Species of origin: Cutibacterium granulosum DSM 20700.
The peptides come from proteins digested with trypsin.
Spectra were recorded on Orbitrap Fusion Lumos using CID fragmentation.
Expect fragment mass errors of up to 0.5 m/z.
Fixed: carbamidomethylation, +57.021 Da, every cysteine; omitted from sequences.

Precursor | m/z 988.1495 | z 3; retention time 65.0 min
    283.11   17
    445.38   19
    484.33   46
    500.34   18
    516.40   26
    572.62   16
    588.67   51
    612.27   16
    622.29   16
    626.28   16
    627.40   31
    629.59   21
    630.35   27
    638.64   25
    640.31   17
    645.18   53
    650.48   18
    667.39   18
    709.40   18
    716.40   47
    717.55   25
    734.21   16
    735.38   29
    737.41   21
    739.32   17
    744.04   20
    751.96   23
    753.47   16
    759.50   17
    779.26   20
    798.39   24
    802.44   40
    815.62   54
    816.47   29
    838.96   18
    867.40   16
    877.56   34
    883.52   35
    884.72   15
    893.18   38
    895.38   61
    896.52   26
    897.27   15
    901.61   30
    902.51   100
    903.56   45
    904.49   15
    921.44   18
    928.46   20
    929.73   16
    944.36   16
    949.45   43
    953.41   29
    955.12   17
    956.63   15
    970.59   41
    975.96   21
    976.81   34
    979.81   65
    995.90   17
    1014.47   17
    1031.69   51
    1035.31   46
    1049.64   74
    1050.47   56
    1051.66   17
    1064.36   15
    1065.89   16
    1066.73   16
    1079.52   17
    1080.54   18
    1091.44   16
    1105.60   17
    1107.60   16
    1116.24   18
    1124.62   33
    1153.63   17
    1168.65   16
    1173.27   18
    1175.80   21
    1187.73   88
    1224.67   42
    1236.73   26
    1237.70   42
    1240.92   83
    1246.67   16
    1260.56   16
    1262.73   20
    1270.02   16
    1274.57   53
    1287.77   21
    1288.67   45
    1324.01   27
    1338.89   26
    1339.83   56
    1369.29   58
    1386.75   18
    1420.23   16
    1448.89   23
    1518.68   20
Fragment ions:
  445.38 y4
  516.40 y5 +A
  645.18 y6 +E
  716.40 y7 +A
  815.62 y8 +V
  902.51 y9 +S
  1049.64 y10 +F
  1287.77 y12 +TH
  1386.75 y13 +V
  759.50 y14^2 +M
  929.73 y17^2 +GPW
  1339.83 y24^2
  735.38 b7
  895.38 b8 +C
  1105.60 b10 +PL
  630.35 b12^2 +GP
  798.39 y8-NH3
  1168.65 y11-H2O
  717.55 y7 isotope
  816.47 y8 isotope
  896.52 b8 isotope
  903.56 y9 isotope
  1050.47 y10 isotope
Hits:
- VKGSDTFCPLGPWMVTHFSVAEAGNVR (confidence 99%)
Mods: only the fixed ones | Share of listed intensity explained: 30% | Taxon: Cutibacterium granulosum | Observed mass: 2961.427 Da